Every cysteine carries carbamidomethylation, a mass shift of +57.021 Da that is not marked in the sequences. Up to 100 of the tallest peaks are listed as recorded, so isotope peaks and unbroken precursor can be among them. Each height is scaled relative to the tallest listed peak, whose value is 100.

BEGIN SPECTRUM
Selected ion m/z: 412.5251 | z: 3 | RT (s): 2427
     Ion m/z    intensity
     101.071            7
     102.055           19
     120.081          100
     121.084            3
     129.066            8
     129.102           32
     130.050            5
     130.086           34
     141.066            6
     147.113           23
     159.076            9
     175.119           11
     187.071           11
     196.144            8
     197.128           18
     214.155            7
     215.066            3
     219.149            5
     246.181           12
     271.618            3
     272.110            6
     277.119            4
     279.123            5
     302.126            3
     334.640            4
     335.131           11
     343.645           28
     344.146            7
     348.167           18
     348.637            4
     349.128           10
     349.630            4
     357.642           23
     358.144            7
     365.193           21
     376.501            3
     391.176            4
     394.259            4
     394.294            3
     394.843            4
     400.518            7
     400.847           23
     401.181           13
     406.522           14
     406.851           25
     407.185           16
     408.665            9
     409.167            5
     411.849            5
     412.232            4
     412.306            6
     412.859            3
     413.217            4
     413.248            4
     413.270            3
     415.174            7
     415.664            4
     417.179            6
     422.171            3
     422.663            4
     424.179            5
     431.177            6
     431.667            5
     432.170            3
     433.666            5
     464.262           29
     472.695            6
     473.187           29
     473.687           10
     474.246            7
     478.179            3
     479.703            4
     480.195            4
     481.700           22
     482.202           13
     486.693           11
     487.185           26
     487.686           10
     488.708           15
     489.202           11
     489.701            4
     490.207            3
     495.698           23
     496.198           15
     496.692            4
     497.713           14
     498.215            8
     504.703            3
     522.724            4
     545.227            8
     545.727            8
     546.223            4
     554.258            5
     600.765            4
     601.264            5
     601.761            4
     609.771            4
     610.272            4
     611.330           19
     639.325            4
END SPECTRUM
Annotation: 101.071 [a1], 102.055 [imm. E], 120.081 [imm. F], 121.084 [imm. F M+1], 129.102 [y1-H2O], 130.086 [y1-NH3], 147.113 [y1], 214.155 [a2], 246.181 [y2], 406.522 [precursor-H2O^3], 406.851 [precursor-NH3^3], 407.185 [precursor-NH3^3 M+1], 415.174 [y7-H2O^2], 415.664 [y7-NH3^2], 424.179 [y7^2], 488.708 [y8-H2O^2], 489.202 [y8-NH3^2], 489.701 [y8-NH3^2 M+1], 490.207 [y8-NH3^2 M+2], 497.713 [y8^2], 498.215 [y8^2 M+1], 554.258 [y9^2]
Peptide matches: {"QIFSAEFEVK and a calcium ion in place of two protons (+37.947 Da), position not fixed by the fragments": "probable, 90%"}
Protein: Complement C3 (C3, P01027)
Organism: Mus musculus

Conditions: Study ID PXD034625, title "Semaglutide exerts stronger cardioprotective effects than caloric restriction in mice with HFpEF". The biological source of the sample is Mus musculus. Recorded for this sample: material: blood plasma. The protein sample was treated with trypsin for digestion. Fragmentation technique: HCD.